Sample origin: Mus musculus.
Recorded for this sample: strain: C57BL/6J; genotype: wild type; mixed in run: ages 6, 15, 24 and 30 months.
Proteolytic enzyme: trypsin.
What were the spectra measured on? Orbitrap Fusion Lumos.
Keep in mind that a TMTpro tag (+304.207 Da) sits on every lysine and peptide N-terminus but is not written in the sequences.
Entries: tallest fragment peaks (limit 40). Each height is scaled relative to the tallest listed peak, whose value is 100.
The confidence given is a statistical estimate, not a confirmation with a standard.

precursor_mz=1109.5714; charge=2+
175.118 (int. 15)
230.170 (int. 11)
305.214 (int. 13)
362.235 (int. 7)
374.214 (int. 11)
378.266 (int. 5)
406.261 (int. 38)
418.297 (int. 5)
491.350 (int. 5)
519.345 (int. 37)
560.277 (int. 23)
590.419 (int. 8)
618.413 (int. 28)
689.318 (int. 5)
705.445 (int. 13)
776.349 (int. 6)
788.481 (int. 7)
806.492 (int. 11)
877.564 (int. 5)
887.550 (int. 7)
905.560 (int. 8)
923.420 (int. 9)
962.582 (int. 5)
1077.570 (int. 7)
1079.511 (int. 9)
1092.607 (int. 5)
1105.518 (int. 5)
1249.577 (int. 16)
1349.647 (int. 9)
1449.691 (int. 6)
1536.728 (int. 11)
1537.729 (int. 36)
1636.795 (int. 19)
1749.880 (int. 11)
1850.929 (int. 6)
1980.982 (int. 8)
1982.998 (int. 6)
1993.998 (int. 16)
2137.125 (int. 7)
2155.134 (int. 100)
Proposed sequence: TLVSTVGSM[Oxidation]VFSEGEAQR [99%]
PTMs: oxidation on M9
Error: +0.5 ppm
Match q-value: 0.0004
Observed mass: 2217.128 Da
Annotated peaks:
175.118 y1
374.214 y3
560.277 y5
689.318 y6
776.349 y7
923.420 y8
406.261 b1
519.345 b2
618.413 b3
705.445 b4
806.492 b5
905.560 b6
962.582 b7
1105.518 y10-CH4SO
1249.577 y12-CH4SO
1449.691 y14-CH4SO
1536.728 y15-CH4SO
788.481 b5-H2O
887.550 b6-H2O
378.266 a1
491.350 a2
590.419 a3
877.564 a6
1077.570 prec-CH4SO++
305.214 tag ion